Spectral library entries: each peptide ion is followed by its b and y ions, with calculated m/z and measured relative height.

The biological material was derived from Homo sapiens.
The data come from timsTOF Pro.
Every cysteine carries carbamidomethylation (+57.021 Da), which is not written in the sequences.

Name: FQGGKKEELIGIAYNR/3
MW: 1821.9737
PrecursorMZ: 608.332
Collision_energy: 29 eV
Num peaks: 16
390.177 683 b4
452.225 466 y3
509.272 631 b9++
523.262 864 y4
565.814 346 b10++
594.325 225 b11++
636.346 173 y5
646.367 270 b6
653.362 511 y11++
693.368 999 y6
774.431 511 y14++
806.452 293 y7
904.452 83 b8
1017.536 593 b9
1130.620 150 b10
1187.642 188 b11

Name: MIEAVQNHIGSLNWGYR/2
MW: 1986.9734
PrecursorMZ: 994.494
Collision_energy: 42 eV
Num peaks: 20
374.174 816 b3
395.204 512 y3
445.212 621 b4
544.280 658 b5
581.283 877 y4
672.339 426 b6
695.326 512 y5
786.381 767 b7
923.440 110 b8
952.464 414 y8
1036.524 999 b9
1065.548 524 y9
1093.546 475 b10
1180.578 536 b11
1202.607 512 y10
1293.662 219 b12
1316.649 305 y11
1444.708 329 y12
1543.776 536 y13
1593.784 110 b14

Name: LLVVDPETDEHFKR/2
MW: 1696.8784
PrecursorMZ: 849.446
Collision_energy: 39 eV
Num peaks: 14
227.175 937 b2
326.244 937 b3
425.312 765 b4
450.282 656 y3
540.339 312 b5
587.341 343 y4
716.384 343 y5
831.411 983 y6
982.509 312 b9
1061.501 140 y8
1158.554 999 y9
1273.581 359 y10
1372.649 546 y11
1471.718 562 y12

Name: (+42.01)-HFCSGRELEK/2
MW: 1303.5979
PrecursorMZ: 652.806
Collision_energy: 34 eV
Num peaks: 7
276.155 726 y2
389.239 726 y3
518.282 584 y4
787.330 726 b6
916.373 999 b7
1029.457 246 b8
1158.500 753 b9

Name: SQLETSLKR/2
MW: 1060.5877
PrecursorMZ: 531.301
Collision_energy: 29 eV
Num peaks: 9
216.098 228 b2
329.182 355 b3
416.298 476 y3
458.225 208 b4
503.330 295 y4
604.378 999 y5
646.304 60 b6
733.420 845 y6
846.504 992 y7

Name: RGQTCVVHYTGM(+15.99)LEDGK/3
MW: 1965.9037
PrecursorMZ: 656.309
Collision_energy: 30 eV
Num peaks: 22
302.137 288 b5++
319.161 392 y3
401.205 240 b7++
448.204 192 y4
469.735 296 b8++
551.267 623 b9++
583.761 224 y10++
601.790 408 b10++
603.267 416 b5
630.301 328 b11++
702.335 408 b6
703.819 543 b12++
708.323 176 y6
760.361 751 b13++
765.345 280 y7
801.404 999 b7
824.882 160 b14++
866.392 256 y8
882.396 759 b15++
910.906 711 b16++
1029.456 344 y9
1166.515 527 y10

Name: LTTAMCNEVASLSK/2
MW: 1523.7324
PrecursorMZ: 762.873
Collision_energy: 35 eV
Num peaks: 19
215.139 354 b2
234.145 527 y2
316.187 309 b3
347.229 191 y3
387.224 999 b4
434.261 590 y4
505.298 173 y5
518.264 509 b5
604.366 372 y6
678.295 254 b6
733.409 182 y7
792.338 209 b7
847.452 427 y8
1007.483 490 y9
1020.449 445 b9
1091.486 418 b10
1138.523 300 y10
1209.560 272 y11
1310.608 91 y12